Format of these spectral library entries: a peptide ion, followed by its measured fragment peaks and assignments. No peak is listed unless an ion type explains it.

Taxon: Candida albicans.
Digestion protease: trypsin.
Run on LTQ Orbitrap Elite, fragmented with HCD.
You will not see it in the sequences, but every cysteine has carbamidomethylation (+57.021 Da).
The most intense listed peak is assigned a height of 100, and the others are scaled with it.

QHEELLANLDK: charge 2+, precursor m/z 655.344
1044.56   32 <y_9>, 917.45   17 <b_8-H2O>, 915.52   17 <y_8>, 803.41   10 <b_7-H2O>, 786.48   15 <y_7>
733.36   18 <b_6-NH3>, 732.37   16 <b_6-H2O>, 673.39   23 <y_6>, 646.84   56 <parent-NH3(2+)>, 646.34   54 <parent-H2O(2+)>
637.29   7 <b_5>, 620.27   35 <b_5-NH3>, 619.29   18 <b_5-H2O>, 591.32   16 <y_10(2+)>, 560.31   32 <y_5>
507.19   43 <b_4-NH3>, 506.20   10 <b_4-H2O>, 489.27   22 <y_4>, 472.24   6 <y_4-NH3>, 414.20   6 <internal ANLD>
395.17   8 <b_3>, 378.14   27 <b_3-NH3>, 377.16   8 <b_3-H2O>, 375.23   20 <y_3>, 372.18   6 <internal EEL>
299.17   10 <internal LAN>, 267.11   7 <internal HE>, 266.13   15 <b_2>, 262.14   54 <y_2>, 249.10   100 <b_2-NH3>
248.12   42 <b_2-H2O>, 244.13   9 <y_2-H2O>, 243.13   7 <internal EL>, 228.14   45 <internal NL>, 215.14   6 <internal EL-CO>
200.14   15 <internal NL-CO>, 186.09   10 <internal AN>, 185.13   7 <internal LA>, 157.13   8 <internal LA-CO>, 147.11   79 <y_1>
130.09   42 <y_1-NH3>, 129.10   65 <y_1-H2O>, 110.07   37 <H immonium>, 102.06   8 <E immonium>, 101.07   15 <a_1>
Chance of being right: 99%

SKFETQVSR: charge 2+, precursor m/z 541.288
866.44   100 <y_7>, 719.37   55 <y_6>, 590.33   32 <y_5>, 497.77   11 <y_8(2+)>, 363.21   9 <b_3>
262.15   17 <y_2>, 216.14   39 <b_2>, 199.11   8 <b_2-NH3>, 198.12   12 <b_2-H2O>, 175.12   28 <y_1>
158.09   7 <y_1-NH3>, 157.11   7 <y_1-H2O>, 120.08   17 <F immonium>, 112.09   6 <R-NH3 immonium>, 101.07   7 <Q immonium>
Chance of being right: 99%

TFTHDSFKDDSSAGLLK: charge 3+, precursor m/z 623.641
905.46   19 <y_9>, 818.35   6 <b_7-H2O>, 810.90   16 <y_15(2+)>, 790.44   9 <y_8>, 760.38   11 <y_14(2+)>
691.85   6 <y_13(2+)>, 689.29   7 <b_6>, 675.41   12 <y_7>, 625.82   18 <y_12-NH3(2+)>, 625.33   100 <y_12-H2O(2+)>
602.26   6 <b_5>, 588.37   7 <y_6>, 540.94   6 <y_15(3+)>, 507.25   7 <y_14(3+)>, 430.30   7 <y_4>
260.20   29 <y_2>, 249.12   20 <b_2>, 242.19   6 <y_2-H2O>, 221.13   94 <a_2>, 147.11   59 <y_1>
130.09   38 <y_1-NH3>, 129.10   100 <y_1-H2O>, 120.08   43 <F immonium>, 110.07   33 <H immonium>
Chance of being right: 99%

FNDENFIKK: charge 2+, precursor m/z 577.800
1007.52   7 <y_8>, 990.49   4 <y_8-NH3>, 893.48   11 <y_7>, 876.45   2 <y_7-NH3>, 778.45   4 <y_6>
649.41   4 <y_5>, 603.20   2 <b_5-NH3>, 569.28   3 <parent-NH3(2+)>, 535.36   2 <y_4>, 506.19   5 <b_4>
504.26   3 <y_8(2+)>, 391.16   3 <internal ENF>, 388.29   3 <y_3>, 377.15   3 <b_3>, 359.12   6 <internal NDE>
275.21   12 <y_2>, 262.12   9 <b_2>, 257.20   2 <y_2-H2O>, 245.10   5 <b_2-NH3>, 234.12   4 <a_2>
147.11   17 <y_1>, 130.09   11 <y_1-NH3>, 129.10   41 <y_1-H2O>, 120.08   100 <F immonium>, 102.06   4 <E immonium>
Chance of being right: 99%